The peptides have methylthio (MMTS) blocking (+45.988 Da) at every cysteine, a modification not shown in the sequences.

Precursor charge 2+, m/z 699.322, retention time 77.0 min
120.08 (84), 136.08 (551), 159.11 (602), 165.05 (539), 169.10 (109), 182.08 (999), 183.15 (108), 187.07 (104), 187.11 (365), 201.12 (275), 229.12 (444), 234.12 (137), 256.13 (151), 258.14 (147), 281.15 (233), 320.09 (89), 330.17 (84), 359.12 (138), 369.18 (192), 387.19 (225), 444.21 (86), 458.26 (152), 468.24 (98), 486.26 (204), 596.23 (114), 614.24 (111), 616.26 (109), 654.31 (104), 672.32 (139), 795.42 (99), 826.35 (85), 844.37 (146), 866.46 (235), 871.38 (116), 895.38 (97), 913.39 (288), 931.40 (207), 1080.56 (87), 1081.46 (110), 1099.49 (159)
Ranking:
1. VETGVGEGDSVSVY (confidence 99%)
Calculated mass: 1396.6358 Da | Bonds covered: 9 of 13 | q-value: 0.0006 | Organism: Marchantia polymorpha | Neutral mass: 1396.629 Da
Interpreted peaks:
136.08 → imm(Y)
159.11 → internal-SV-CO
169.10 → internal-SV-H2O
182.08 → y1
187.07 → internal-GE
187.11 → internal-SV
201.12 → a2
229.12 → b2
258.14 → internal-TGV
281.15 → y2
330.17 → b3
359.12 → internal-GEGD
369.18 → b4-H2O
387.19 → b4
458.26 → a5
468.24 → b5-H2O
486.26 → b5
654.31 → b7-H2O
672.32 → b7
826.35 → b9-H2O
844.37 → b9
913.39 → b10-H2O
931.40 → b10
1099.49 → b12-H2O

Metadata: Biological source: Marchantia polymorpha. The proteins had been digested by trypsin. Instrument: Orbitrap Exploris 480 (fragmentation by HCD).